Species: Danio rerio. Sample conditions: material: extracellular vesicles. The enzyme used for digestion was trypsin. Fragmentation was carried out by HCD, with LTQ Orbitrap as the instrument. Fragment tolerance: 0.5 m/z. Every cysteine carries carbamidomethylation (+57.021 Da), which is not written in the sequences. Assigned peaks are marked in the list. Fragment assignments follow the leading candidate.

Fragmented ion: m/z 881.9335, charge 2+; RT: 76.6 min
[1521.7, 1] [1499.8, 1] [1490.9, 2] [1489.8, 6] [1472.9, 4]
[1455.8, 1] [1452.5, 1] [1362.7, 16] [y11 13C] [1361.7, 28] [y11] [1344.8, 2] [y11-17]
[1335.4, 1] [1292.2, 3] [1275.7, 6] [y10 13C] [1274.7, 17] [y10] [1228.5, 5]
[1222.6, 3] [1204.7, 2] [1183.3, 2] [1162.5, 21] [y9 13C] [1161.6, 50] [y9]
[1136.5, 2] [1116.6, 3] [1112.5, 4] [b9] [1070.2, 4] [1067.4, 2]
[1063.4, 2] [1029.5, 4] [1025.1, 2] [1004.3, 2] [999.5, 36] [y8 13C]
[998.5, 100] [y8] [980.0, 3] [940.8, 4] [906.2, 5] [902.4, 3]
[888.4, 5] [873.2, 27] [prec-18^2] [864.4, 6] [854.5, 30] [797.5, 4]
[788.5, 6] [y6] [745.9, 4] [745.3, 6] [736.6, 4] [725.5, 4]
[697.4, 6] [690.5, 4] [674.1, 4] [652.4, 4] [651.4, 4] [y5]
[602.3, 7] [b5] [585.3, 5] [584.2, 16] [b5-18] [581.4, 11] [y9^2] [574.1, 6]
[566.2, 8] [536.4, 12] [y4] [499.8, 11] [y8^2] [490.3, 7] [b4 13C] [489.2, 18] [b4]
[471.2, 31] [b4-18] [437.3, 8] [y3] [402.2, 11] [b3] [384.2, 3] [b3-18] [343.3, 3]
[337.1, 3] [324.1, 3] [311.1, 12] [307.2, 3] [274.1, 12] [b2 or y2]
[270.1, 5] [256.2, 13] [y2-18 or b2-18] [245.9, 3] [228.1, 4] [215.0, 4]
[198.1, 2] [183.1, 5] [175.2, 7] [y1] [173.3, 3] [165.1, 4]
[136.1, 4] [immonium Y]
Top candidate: [+42.0106]-ACQSIYPLHDVYVR
Posterior probability: 85%
PTMs: acetylation on the N-terminus | Molecular formula: C79H119N21O23S | Cleavages seen: 9 of 13 | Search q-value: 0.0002 | Organism: Danio rerio | Neutral mass: 1761.852 Da